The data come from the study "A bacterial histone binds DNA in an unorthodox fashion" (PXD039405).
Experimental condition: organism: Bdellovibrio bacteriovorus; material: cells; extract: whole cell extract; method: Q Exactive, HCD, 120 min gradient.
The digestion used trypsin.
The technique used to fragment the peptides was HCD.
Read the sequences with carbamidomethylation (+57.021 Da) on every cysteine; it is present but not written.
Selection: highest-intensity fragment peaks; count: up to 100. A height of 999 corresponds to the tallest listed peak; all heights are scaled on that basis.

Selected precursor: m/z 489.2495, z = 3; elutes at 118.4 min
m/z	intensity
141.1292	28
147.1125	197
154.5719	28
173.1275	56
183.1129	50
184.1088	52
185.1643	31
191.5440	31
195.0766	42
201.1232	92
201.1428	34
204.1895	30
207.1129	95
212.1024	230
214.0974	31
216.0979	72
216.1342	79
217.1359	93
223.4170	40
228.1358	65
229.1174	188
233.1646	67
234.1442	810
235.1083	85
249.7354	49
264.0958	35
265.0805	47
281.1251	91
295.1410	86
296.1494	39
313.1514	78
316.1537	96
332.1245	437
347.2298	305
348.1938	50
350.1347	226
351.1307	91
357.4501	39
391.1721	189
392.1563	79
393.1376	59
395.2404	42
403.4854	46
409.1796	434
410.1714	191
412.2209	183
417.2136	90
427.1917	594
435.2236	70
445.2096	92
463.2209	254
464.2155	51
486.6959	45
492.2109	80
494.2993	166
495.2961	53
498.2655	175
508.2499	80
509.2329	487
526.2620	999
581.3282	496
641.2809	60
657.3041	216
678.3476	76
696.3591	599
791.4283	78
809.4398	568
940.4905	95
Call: NPSQVMLDSFISK 99%
Mods: none
Monoisotopic mass: 1464.7283 Da
Precursor error: -1.1 ppm
Bond coverage: 10 of 12
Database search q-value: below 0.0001
Protein match: Threonine ammonia-lyase (ilvA, Q6MP14)
Taxon: Bdellovibrio bacteriovorus
Residues the ladder does not order: N1-P2, S3-Q4
Annotation: y1 (147.1125); internal IS-CO (173.1275); internal IS-H2O (183.1129); a2 (184.1088); b2-NH3 (195.0766); internal IS (201.1232); internal SF-CO (207.1129); b2 (212.1024); internal SQ (216.0979); y2-H2O (216.1342); internal QV (228.1358); internal LD (229.1174); y2 (234.1442); internal SF (235.1083); b3-H2O (281.1251); internal PSQ-H2O (295.1410); internal PSQ (313.1514); internal DSF-H2O (332.1245); y3 (347.2298); internal SFI (348.1938); internal DSF (350.1347); b4-H2O (409.1796); b4-NH3 (410.1714); internal PSQV (412.2209); b4 (427.1917); internal SFIS (435.2236); internal LDSF (463.2209); y4 (494.2993); a5 (498.2655); b5-H2O (508.2499); b5-NH3 (509.2329); b5 (526.2620); y5 (581.3282); b6 (657.3041); y6-H2O (678.3476); y6 (696.3591); y7-H2O (791.4283); y7 (809.4398); y8 (940.4905)